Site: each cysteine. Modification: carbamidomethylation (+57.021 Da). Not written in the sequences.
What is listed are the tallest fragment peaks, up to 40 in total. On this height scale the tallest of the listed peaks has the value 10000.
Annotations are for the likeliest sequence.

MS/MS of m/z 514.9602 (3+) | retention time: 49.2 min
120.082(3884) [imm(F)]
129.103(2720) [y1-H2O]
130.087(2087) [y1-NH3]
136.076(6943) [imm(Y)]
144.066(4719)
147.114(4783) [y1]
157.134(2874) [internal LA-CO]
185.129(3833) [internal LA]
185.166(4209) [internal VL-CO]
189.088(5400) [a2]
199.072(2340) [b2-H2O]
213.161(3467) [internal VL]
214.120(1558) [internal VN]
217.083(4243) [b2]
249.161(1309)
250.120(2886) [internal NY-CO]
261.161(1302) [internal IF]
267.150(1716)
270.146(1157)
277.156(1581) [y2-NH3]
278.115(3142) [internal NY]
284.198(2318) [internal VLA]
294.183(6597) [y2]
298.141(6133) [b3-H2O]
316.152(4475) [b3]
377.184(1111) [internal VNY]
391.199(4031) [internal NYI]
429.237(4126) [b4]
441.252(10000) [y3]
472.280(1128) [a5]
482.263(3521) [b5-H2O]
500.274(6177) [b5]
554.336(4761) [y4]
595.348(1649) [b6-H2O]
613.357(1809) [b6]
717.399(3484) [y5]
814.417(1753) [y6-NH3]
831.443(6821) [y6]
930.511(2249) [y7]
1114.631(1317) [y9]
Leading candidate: DTVLALVNYIFFK
Estimated confidence: 0.99
Other contenders: none found
PTMs: none | Theoretical neutral mass: 1541.8494 Da | Mass error: +6.1 ppm | Explained intensity: 94% | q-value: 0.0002 | Stretches of unproven order: D1-T2

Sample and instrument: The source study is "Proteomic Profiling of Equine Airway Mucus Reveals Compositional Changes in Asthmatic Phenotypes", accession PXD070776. The sample is from Equus caballus. Recorded for this sample: material: airway mucus from bronchoalveolar lavage fluid; extract: Alcian Blue precipitated mucus pellet, FASP tryptic digest. Digestion protease: trypsin. Mass spectrometer: Q Exactive HF. Fragmentation method: HCD.